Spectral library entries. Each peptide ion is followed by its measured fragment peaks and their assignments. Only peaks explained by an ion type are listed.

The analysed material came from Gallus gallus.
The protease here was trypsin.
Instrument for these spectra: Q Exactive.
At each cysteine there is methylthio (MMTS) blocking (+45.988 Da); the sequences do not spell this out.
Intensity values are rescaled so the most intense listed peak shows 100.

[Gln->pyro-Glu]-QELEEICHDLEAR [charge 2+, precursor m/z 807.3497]
mz:102.056 intensity:16 assignment:imm E;
mz:110.072 intensity:15 assignment:imm H;
mz:175.119 intensity:18 assignment:y1;
mz:215.139 intensity:10 assignment:EL-CO internal;
mz:241.082 intensity:11 assignment:b2;
mz:243.134 intensity:35 assignment:EL internal;
mz:246.156 intensity:42 assignment:y2;
mz:259.092 intensity:31 assignment:EE internal;
mz:326.171 intensity:16 assignment:a3;
mz:354.166 intensity:51 assignment:b3;
mz:370.689 intensity:14 assignment:y6++;
mz:372.177 intensity:22 assignment:ELE internal;
mz:375.199 intensity:9 assignment:y3;
mz:445.187 intensity:15 assignment:y7++;
mz:483.209 intensity:32 assignment:b4;
mz:488.282 intensity:31 assignment:y4;
mz:501.728 intensity:13 assignment:y8++;
mz:557.245 intensity:12 assignment:y9-H2O++;
mz:566.250 intensity:15 assignment:y9++;
mz:603.310 intensity:34 assignment:y5;
mz:612.251 intensity:18 assignment:b5;
mz:621.764 intensity:10 assignment:y10-H2O++;
mz:630.772 intensity:11 assignment:y10++;
mz:687.313 intensity:10 assignment:y11++;
mz:740.369 intensity:40 assignment:y6;
mz:798.345 intensity:12 assignment:parent-H2O++;
mz:889.365 intensity:100 assignment:y7;
mz:1002.449 intensity:40 assignment:y8;
mz:1113.476 intensity:6 assignment:y9-H2O;
mz:1126.417 intensity:12 assignment:b9;
mz:1131.491 intensity:31 assignment:y9;
mz:1260.531 intensity:13 assignment:y10;
mz:1368.540 intensity:9 assignment:b11
Reliability: 0.99